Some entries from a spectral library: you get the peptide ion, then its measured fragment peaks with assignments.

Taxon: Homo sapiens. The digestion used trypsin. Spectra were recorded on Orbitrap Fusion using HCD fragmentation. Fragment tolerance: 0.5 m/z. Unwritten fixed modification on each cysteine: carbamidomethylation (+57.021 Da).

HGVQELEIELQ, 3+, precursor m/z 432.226
1035.53,170 b9
1017.61,51
907.32,55 b8 isotope
906.43,74 b8
888.53,59
795.36,42
794.42,153 b7 isotope
793.40,562 b7
776.40,95
775.37,129 b7-18
774.21,42
765.46,59
702.41,53
693.24,168
692.26,236
691.34,87
665.33,78 b6 isotope
664.40,221 b6
647.33,102 b6-17
636.36,51
561.18,52
560.45,58
559.40,59
556.34,56
552.30,189 b5 isotope
551.36,1000 b5
542.34,41
541.30,45
539.41,46
538.27,107
534.15,100
533.27,51 b5-18
527.68,63
523.32,162
511.22,58
510.23,50
506.30,43
502.33,50 y4
486.35,47
485.16,84
477.69,45
457.31,49
446.40,60
445.24,44
439.29,103
426.48,46
425.38,75
423.10,99 b4 isotope
422.19,403 b4
413.97,48
397.29,60 b7(2+)
396.28,42
394.41,61
389.38,50
373.12,60 y3-17 isotope
372.23,223 y3-17
371.16,45 y3-18
360.45,42
356.28,86
354.24,225
352.97,54
344.03,69
333.17,54
331.21,268
330.10,92
326.23,59
317.20,47
311.23,183
309.98,76
295.23,77
294.15,335 b3
276.11,219 b5(2+) or b3-18
266.02,50
261.19,61
260.11,358 y2
244.07,94
243.16,468
241.05,124
234.18,47
226.21,44
225.10,146
221.09,52
216.04,43
215.20,238
211.23,41
198.00,61
197.17,432
195.07,256 b2
171.09,58
169.05,69
148.04,96
147.09,860 y1
144.07,58
143.13,221
136.05,78
131.09,62
130.12,679
129.16,126 y1-18
120.02,188
110.23,45
Certainty: near certain, 99%